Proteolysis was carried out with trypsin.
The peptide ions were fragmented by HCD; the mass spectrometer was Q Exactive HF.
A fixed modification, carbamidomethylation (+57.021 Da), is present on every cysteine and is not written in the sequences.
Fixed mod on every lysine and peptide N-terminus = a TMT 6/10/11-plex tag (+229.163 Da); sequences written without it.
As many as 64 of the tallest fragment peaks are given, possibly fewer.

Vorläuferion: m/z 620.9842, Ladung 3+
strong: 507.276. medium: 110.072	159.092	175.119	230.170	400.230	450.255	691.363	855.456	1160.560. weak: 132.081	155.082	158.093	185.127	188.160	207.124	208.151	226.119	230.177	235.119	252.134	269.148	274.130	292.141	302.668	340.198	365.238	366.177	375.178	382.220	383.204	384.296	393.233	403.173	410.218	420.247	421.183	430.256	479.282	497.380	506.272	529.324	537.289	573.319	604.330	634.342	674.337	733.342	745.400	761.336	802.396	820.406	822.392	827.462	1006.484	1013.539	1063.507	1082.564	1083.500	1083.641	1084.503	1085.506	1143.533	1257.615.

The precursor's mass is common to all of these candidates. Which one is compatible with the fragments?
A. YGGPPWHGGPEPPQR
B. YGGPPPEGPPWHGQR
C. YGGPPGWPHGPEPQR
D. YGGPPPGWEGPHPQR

Best fit: D
Match counts for b and y ions: 8 for A, 8 for B, 9 for C and 16 for D.

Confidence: confident, 99%
Ion assignments:
110.07 immonium H
155.08 int GP
158.09 y1-NH3
159.09 immonium W
175.12 y1
207.12 int PH-CO
226.12 int PQ
230.17 tag ion
235.12 int PH
252.13 int GPP
269.15 y4 2+
292.14 int GPH
365.24 a1
382.22 y3-H2O
383.20 y3-NH3
393.23 b1
400.23 y3
421.18 int EGPH
450.26 b2
479.28 a3
507.28 b3
537.29 y4
604.33 b4
634.34 y5
674.34 y6-NH3
691.36 y6
802.40 y7-H2O
820.41 y7
827.46 a7
855.46 b7
1006.48 y8
1063.51 y9
1143.53 y10-NH3
1160.56 y10
1257.62 y11